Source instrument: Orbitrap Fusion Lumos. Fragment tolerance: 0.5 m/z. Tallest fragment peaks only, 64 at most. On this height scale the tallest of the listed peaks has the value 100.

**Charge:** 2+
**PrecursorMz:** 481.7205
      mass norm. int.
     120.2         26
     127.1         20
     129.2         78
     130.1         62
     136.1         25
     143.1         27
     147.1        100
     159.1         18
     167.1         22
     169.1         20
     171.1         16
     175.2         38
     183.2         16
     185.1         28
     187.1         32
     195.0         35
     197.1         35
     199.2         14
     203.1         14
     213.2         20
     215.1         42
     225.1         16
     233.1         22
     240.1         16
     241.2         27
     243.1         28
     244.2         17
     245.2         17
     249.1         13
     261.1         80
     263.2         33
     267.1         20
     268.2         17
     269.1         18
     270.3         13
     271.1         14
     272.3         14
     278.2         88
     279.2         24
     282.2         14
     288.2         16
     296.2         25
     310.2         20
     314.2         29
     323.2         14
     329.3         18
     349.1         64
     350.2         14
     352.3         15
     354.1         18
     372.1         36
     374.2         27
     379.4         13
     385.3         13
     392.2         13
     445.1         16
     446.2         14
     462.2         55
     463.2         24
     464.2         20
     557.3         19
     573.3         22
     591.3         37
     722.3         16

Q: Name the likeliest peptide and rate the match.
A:
1. [-17.0265]-QEMELAMK (high, 99%)

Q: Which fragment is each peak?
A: 129.2: y1-H2O; 147.1: y1; 241.2: b2; 278.2: y2; 296.2: y5 2+; 349.1: y3; 350.2: y3 isotope; 354.1: b3-H2O; 372.1: b3; 462.2: y4; 573.3: y5-H2O; 591.3: y5; 722.3: y6

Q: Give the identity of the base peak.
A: The annotation at m/z 147.1 is y1, which stands for the last residue (K), charge 1+.

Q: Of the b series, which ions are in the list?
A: b2 and b3.

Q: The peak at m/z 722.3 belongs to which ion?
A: m/z 722.3 is labelled y6, which refers to the last 6 residues (MELAMK), charge 1+.